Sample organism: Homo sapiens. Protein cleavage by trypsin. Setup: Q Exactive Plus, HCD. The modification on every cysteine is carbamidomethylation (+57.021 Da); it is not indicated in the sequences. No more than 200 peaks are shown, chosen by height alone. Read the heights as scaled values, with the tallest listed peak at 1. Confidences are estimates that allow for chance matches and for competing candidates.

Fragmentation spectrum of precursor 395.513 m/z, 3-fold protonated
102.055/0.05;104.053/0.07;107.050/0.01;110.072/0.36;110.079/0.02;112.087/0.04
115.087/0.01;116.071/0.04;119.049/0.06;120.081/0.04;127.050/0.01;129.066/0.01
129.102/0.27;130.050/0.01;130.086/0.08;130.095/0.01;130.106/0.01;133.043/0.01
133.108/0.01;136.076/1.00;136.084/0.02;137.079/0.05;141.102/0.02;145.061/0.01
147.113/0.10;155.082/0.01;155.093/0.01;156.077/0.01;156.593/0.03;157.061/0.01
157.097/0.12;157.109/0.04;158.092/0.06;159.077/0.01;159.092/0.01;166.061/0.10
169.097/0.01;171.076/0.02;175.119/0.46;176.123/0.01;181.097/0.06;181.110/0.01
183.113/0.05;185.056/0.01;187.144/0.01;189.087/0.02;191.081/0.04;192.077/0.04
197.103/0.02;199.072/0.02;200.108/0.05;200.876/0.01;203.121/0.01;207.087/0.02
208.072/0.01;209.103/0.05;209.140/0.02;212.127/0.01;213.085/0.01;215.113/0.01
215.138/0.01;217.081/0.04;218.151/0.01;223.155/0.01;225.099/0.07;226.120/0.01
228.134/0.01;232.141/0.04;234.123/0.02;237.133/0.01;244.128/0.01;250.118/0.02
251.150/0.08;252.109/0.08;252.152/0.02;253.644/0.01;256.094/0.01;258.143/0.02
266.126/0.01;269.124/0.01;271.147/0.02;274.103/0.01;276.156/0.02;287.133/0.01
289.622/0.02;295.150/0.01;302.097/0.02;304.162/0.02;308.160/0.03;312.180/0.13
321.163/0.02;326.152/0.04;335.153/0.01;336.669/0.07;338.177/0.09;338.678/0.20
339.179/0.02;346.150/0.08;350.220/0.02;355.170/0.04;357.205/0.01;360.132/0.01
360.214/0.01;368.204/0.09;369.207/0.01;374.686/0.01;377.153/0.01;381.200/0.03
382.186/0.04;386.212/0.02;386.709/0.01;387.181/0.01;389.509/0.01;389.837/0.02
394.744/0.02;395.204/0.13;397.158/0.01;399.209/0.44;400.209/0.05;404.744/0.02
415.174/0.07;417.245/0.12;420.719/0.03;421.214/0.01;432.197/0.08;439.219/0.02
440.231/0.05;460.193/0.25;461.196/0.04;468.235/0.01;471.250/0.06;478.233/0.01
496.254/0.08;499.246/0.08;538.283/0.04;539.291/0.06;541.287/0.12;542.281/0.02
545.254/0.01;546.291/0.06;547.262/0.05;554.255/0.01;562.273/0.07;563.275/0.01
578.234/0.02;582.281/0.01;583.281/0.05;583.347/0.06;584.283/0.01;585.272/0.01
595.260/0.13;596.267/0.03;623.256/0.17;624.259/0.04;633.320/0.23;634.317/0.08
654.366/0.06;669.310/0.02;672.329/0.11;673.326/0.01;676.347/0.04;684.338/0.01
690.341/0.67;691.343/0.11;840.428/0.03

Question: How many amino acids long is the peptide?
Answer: Residues: 9.

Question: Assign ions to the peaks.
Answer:
- Imm-H, 110.072
- Imm-R-NH3, 112.087
- Imm-Y, 136.076
- Imm-Y M+1, 137.079
- y2^2+, 156.593
- y1-H2O, 157.109
- y1-NH3, 158.092
- y1, 175.119
- y1 M+1, 176.123
- a2, 181.097
- b2-H2O, 191.081
- internal-SH-CO, 197.103
- y3^2+, 200.108
- internal-SH-H2O, 207.087
- internal-SH, 225.099
- internal-HN, 252.109
- y2-NH3, 295.150
- y2, 312.180
- y7^3+, 326.152
- b3, 346.150
- y3-H2O, 381.200
- y3-NH3, 382.186
- p-H2O^3+, 389.509
- p-NH3^3+, 389.837
- y3, 399.209
- y3 M+1, 400.209
- internal-HNY, 415.174
- a4, 432.197
- b4, 460.193
- b4 M+1, 461.196
- y4, 562.273
- y4 M+1, 563.275
- internal-HNYY, 578.234
- a5, 595.260
- a5 M+1, 596.267
- b5, 623.256
- b5 M+1, 624.259

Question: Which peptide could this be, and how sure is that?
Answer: [-17.0265]-QPHNYYSHR (prob. 99%)